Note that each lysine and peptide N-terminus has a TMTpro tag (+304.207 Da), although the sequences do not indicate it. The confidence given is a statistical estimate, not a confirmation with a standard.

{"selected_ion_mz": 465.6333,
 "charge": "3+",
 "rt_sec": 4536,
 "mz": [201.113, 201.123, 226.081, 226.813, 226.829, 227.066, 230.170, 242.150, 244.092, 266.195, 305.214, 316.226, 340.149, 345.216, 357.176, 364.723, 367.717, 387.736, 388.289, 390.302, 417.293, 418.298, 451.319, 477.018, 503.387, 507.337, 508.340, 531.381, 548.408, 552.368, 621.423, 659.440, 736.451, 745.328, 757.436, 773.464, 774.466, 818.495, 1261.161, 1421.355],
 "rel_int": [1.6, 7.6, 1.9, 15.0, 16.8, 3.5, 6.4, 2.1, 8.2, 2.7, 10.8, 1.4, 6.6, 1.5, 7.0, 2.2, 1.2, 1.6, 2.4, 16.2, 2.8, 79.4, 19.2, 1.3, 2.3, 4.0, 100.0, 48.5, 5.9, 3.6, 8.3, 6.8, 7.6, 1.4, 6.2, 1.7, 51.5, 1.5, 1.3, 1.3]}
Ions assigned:
ion	m/z
y1	451.32
y2	508.34
y3	621.42
y4	736.45
b1	418.30
b2	531.38
b3	659.44
b4	774.47
b4-NH3	757.44
a1	390.30
a2	503.39
LQ internal	242.15
QD internal	244.09
LQD internal	357.18
intact tag	305.21
First choice: ILQDLGK
Match confidence: 99%
PTMs: only the fixed ones; Calculated monoisotopic mass: 1393.8790 Da; Precursor mass error: -0.7 ppm; Bond coverage: 6 of 6; Source protein: Putative exonuclease (Bd3140, Q6MIL5); Residues: 595-601; Measured neutral mass: 1393.878 Da

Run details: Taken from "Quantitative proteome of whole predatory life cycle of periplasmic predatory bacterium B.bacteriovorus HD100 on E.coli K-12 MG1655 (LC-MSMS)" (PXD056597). Source species: Bdellovibrio bacteriovorus HD100. Experimental condition: strain: HD100 and K-12 MG1655; material: cell pellet; genotype: wild type; medium: Ca/HEPES buffer. The protease here was trypsin. Instrument: Orbitrap Fusion Lumos.